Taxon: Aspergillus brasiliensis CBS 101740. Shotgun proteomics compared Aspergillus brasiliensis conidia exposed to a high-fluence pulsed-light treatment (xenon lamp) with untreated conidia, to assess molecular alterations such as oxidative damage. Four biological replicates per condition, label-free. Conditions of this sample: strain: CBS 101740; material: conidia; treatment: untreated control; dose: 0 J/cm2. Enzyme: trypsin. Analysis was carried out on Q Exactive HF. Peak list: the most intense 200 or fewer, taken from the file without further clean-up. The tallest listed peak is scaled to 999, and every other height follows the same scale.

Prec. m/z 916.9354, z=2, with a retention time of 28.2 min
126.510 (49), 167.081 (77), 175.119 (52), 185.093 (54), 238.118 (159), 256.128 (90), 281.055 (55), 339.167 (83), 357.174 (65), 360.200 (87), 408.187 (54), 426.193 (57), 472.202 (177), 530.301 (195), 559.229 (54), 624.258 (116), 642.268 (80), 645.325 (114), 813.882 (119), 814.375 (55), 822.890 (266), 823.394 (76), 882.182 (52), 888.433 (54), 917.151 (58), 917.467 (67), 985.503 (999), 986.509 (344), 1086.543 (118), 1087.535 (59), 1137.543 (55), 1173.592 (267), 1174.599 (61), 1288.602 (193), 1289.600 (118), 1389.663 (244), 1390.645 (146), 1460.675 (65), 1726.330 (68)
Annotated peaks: 175.119 (y1 +R); 360.200 (y3 +NA); 530.301 (y5 +AV); 645.325 (y6 +D); 888.433 (y9 +SGV); 985.503 (y10 +P); 1086.543 (y11 +T); 1173.592 (y12 +S); 1288.602 (y13 +D); 1389.663 (y14 +T); 1460.675 (y15 +A); 822.890 (y17++ +PS); 813.882 (y17-H2O++); 426.193 (b5-H2O); 642.268 (b7-H2O); 167.081 (int PS-H2O); 185.093 (int PS); 238.118 (int PSA-H2O); 256.128 (int PSA); 357.174 (int TPSA); 472.202 (int PSATD); 559.229 (int PSATDS); 823.394 (y17++ isotope); 986.509 (y10 isotope); 1174.599 (y12 isotope); 1289.600 (y13 isotope)
ID: STPSATDSTPSGVDAVNAR
ID confidence: high
Other possibilities: none in contention
Molecular formula: C73H121N23O32 | Calculated monoisotopic mass: 1831.8548 Da | Precursor mass error: +0.8 ppm | Explained intensity: 82% | Cleavages seen: 12 of 18 | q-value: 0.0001 | Source protein: Uncharacterized protein (ASPBRDRAFT_141046, A0A1L9V0J0) | Protein's organism: Aspergillus brasiliensis